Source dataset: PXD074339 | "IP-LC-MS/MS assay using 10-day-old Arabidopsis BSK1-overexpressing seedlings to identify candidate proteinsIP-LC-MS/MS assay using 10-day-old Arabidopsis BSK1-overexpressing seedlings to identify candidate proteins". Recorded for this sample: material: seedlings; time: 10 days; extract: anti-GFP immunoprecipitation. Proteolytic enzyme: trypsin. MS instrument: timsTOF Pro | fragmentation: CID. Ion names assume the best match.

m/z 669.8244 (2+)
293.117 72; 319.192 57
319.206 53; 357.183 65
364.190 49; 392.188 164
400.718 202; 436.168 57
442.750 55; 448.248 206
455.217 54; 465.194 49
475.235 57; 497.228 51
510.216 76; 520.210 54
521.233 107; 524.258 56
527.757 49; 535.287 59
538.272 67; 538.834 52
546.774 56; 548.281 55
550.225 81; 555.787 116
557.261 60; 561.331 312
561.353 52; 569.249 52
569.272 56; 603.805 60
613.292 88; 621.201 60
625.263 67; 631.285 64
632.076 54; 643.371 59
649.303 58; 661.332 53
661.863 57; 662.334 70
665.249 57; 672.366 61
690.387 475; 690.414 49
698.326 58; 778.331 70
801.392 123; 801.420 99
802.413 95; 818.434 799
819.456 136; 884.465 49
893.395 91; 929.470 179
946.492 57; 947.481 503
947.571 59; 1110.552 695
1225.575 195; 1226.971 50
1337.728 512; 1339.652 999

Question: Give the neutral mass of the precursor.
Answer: 1337.634 Da [(m/z − 1.00728) × 2].

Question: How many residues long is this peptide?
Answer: A total of 11 residues.

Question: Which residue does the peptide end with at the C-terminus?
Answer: Residue: lysine (K).

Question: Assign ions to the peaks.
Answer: 319.21: y3 +TAK | 448.25: y4 +E | 561.33: y5 +L | 690.39: y6 +E | 818.43: y7 +Q | 947.48: y8 +E | 1110.55: y9 +Y | 555.79: y9²⁺ | 1225.58: y10 +D | 613.29: y10²⁺ | 392.19: b3 +LDY | 521.23: b4 +E | 649.30: b5 +Q | 778.33: b6 +E | 672.37: y6-H2O | 801.42: y7-NH3 | 400.72: y7-H2O²⁺ | 929.47: y8-H2O | 546.77: y9-H2O²⁺ | 631.29: b5-H2O | 364.19: a3 | 661.33: precursor-NH3²⁺ | 293.12: int(YE) | 550.23: int(YEQE)

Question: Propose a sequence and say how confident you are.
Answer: LDYEQELETAK
ID confidence: 99%

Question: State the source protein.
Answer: Actin-7 (ACT7, P53492), residues 223 to 233 (shared; other genes: 2).